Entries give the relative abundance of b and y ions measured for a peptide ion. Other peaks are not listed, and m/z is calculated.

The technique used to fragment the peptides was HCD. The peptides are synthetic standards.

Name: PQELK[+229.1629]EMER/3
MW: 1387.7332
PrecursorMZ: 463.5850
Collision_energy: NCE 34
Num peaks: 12
175.119 310 y1
226.119 250 b2
304.162 30 y2
355.161 70 b3
413.255 20 b5++
435.202 90 y3
461.255 200 y5++
517.797 310 y6++
564.245 70 y4
582.318 969 y7++
607.818 40 b8++
646.348 999 y8++

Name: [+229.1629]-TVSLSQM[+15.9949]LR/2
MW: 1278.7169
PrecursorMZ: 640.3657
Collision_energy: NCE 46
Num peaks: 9
175.119 999 y1
288.203 310 y2
331.218 689 b1
430.286 440 b2
517.318 889 b3
630.402 320 b4
717.434 280 b5
845.493 80 b6
992.528 30 b7

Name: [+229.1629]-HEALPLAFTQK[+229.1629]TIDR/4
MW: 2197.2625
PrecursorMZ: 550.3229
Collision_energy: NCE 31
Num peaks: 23
175.119 110 y1
184.118 10 b1++
248.639 190 b2++
284.158 490 b3++
340.700 160 b4++
367.229 100 b1
389.226 150 b5++
431.271 30 y5++
445.768 40 b6++
481.287 20 b7++
495.301 70 y6++
496.272 180 b2
504.278 30 y4
506.966 330 y11+++
567.309 749 b3
619.359 390 y8++
654.877 989 y9++
680.393 599 b4
711.419 410 y10++
759.946 999 y11++
816.488 20 y12++
890.530 10 b6
961.567 10 b7

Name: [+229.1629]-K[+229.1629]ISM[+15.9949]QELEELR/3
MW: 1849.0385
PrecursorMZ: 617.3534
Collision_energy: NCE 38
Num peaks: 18
175.119 340 y1
288.203 569 y2
294.218 170 b1++
350.760 110 b2++
394.276 160 b3++
417.246 90 y3
467.793 20 b4++
531.823 30 b5++
546.288 40 y4
587.428 30 b1
596.344 999 b6++
652.886 20 b7++
659.372 70 y5
700.512 10 b2
717.407 20 b8++
781.929 20 b9++
788.415 30 y6
916.473 30 y7

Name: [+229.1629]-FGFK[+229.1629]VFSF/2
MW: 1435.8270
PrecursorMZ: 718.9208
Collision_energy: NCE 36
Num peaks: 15
166.086 70 y1
253.118 100 y2
377.239 559 b1
400.187 20 y3
434.260 270 b2
469.797 869 b4++
519.331 999 b5++
581.328 270 b3
592.865 849 b6++
636.381 460 b7++
856.513 220 y5
938.586 50 b4
1003.581 90 y6
1037.655 40 b5
1060.603 390 y7